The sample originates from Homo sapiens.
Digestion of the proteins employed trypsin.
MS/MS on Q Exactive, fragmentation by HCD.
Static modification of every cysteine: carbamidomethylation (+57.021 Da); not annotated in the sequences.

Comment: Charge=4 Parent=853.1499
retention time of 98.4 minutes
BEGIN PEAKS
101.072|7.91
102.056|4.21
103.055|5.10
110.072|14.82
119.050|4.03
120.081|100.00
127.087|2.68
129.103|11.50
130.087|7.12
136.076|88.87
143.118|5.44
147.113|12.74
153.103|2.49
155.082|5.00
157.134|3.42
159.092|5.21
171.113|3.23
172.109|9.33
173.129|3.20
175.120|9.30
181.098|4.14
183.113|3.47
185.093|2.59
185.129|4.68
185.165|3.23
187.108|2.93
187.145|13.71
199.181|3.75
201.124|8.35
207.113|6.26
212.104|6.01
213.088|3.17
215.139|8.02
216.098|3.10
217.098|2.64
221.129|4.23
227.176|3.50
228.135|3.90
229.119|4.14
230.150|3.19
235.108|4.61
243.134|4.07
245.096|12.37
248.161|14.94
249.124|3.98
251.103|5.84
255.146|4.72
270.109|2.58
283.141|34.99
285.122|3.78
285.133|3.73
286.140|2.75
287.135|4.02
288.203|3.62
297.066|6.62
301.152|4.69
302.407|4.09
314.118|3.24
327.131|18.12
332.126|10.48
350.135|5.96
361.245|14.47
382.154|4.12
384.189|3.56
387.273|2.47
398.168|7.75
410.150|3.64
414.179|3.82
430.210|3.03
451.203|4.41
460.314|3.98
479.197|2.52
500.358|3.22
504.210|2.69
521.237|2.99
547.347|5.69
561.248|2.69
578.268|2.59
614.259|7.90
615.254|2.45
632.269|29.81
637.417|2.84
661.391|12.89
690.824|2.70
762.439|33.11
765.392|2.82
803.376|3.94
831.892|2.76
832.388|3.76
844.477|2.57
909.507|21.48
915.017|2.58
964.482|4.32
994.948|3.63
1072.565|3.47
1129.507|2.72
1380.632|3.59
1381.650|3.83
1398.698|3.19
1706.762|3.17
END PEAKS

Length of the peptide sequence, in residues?
Its length is 29 residues.

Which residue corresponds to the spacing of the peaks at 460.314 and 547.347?
The match is serine (S): gap 87.033, residue mass 87.032.

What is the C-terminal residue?
K, lysine.

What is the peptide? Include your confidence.
1. FSDPGQPM[+15.9949]SFVLEFHFEPNDYFTNSVLTK | almost certain, 99%

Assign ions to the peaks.
y(1) 147.11
y(2) 248.16
y(3) 361.25
y(4) 460.31
y(5) 547.35
y(6) 661.39
y(7) 762.44
y(8) 909.51
y(9) 1072.57
y(12) 1398.70
b(2) 235.11
b(3) 350.14
b(5) 504.21
b(6) 632.27
y(1)-H2O 129.10
y(1)-NH3 130.09
y(2)-H2O 230.15
b(2)-H2O 217.10
b(3)-H2O 332.13
b(6)-H2O 614.26
a(2) 207.11
internal PG-CO 127.09
internal PG 155.08
internal DP-CO 185.09
internal SV 187.11
internal LT-CO 187.15
internal PN 212.10
internal DP 213.09
internal LT 215.14
internal TN 216.10
internal FT-CO 221.13
internal LE 243.13
internal PM[+15.9949] 245.10
internal FT 249.12
internal DPG 270.11
internal PGQ 283.14
internal FH 285.13
internal NSV 301.15
internal PND 327.13
internal DPGQ 398.17
internal EFH 414.18
internal PM[+15.9949]SF 479.20
internal EFHF 561.25
internal PM[+15.9949]SFV 578.27
immonium Q 101.07
immonium E 102.06
immonium H 110.07
immonium F 120.08
immonium Y 136.08